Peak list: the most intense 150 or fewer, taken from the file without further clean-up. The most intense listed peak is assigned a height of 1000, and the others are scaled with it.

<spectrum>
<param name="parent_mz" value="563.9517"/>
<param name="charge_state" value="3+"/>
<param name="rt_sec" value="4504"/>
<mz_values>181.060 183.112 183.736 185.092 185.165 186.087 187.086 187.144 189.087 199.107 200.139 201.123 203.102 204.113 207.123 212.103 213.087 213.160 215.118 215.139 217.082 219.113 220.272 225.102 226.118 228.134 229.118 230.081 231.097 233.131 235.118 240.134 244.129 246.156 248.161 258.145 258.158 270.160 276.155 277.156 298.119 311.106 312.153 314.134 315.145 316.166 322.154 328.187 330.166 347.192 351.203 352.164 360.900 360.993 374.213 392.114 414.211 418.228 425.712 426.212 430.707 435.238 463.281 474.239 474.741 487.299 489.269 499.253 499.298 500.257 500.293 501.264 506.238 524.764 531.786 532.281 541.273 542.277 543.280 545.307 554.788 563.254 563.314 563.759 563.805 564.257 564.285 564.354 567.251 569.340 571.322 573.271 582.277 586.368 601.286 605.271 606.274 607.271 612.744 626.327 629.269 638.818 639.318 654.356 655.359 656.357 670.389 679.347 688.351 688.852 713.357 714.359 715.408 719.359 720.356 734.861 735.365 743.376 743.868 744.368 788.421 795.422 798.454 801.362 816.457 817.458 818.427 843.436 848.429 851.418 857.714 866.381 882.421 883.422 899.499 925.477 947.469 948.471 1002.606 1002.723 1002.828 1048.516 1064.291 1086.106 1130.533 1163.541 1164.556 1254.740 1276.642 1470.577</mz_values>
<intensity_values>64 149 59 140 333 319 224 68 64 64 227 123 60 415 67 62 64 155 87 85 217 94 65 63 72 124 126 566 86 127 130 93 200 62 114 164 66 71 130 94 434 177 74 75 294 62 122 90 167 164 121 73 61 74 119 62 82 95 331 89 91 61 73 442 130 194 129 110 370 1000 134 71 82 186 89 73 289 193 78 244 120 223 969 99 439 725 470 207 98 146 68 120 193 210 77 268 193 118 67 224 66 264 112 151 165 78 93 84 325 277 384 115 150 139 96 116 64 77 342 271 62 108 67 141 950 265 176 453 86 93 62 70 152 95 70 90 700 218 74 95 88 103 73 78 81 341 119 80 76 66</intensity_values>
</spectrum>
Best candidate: WQVIDTPHSHAAAEK
P(correct): 0.99
Mods: none
Molecular formula: C75H112N22O23
Theoretical neutral mass: 1688.8271 Da
Mass error: +3.7 ppm
Bonds covered: 12 of 14
Protein's organism: Chlorobaculum tepidum
Measured neutral mass: 1688.833 Da
Order taken from the database: W1-Q2, E14-K15
Interpreted peaks:
258.15	y2-H2O
276.16	y2
298.12	b2-NH3
314.13	internal DTP
315.15	b2
328.19	internal VID
330.17	y3-NH3
347.19	y3
414.21	b3
418.23	y4
425.71	y8 2+
426.21	y12 3+
474.24	y9 2+
474.74	y9 2+ M+1
489.27	y5
524.76	y10 2+
573.27	y11-H2O 2+
582.28	y11 2+
601.29	b10 2+
626.33	y6
638.82	y12 2+
639.32	y12 2+ M+1
679.35	y13-H2O 2+
688.35	y13 2+
688.85	y13 2+ M+1
713.36	y7
714.36	y7 M+1
743.38	b6
743.87	y14-NH3 2+
744.37	y14-NH3 2+ M+1
947.47	y9
948.47	y9 M+1
1048.52	y10
1163.54	y11
1276.64	y12

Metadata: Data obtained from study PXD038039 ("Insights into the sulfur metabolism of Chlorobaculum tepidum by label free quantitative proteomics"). The sample originates from Chlorobaculum tepidum TLS. The sample: material: whole cell lysate; time: 40 hours post incubation. The digesting enzyme was trypsin. The fragmentation method was HCD.